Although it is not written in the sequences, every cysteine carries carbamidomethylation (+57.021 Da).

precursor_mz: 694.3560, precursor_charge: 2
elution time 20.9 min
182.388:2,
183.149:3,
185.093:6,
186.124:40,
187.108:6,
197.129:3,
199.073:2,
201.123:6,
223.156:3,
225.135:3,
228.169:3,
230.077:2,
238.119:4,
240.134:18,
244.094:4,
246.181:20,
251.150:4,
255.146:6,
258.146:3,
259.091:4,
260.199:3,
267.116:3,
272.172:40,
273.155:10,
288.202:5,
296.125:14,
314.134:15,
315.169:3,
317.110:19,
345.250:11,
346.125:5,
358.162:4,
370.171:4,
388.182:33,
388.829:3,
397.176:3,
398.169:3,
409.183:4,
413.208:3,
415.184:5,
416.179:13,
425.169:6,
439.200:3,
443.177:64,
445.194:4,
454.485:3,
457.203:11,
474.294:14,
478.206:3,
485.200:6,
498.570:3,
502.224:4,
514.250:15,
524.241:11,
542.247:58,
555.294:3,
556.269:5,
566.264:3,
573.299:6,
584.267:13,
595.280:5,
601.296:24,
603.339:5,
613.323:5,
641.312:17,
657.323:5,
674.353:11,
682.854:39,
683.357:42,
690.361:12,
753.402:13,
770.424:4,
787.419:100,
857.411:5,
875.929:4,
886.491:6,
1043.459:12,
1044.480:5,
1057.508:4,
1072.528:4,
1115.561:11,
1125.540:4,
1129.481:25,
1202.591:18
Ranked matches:
1. GKSDNVPSEEVVK (high)
Bonds covered: 10 of 12; Measured neutral mass: 1386.697 Da; Stretches of unproven order: G1-K2, V12-K13
Ion assignments: 787.419: y7; 443.177: int(PSEE); 542.247: int(PSEEV); 186.124: b2; 388.182: b4; 601.296: b6; 246.181: y2; 317.110: int(SDN); 1202.591: y11; 641.312: int(PSEEVV); 314.134: int(PSE); 296.125: int(PSE-H2O); 474.294: y4; 416.179: int(SDNV); 584.267: b6-NH3; 1043.459: b10; 690.361: y6; 1115.561: y10; 345.250: y3; 273.155: b3; 255.146: b3-H2O; 886.491: y8; 485.200: b5-NH3; 573.299: a6; 346.125: int(SEE); 657.323: y12-NH3++; 603.339: y5; 358.162: int(EEV); 370.171: b4-H2O; 502.224: b5; 445.194: int(SEEV); 228.169: y2-H2O

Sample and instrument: Protease for the digest: trypsin. The peptide ions were fragmented by HCD; the mass spectrometer was Q Exactive.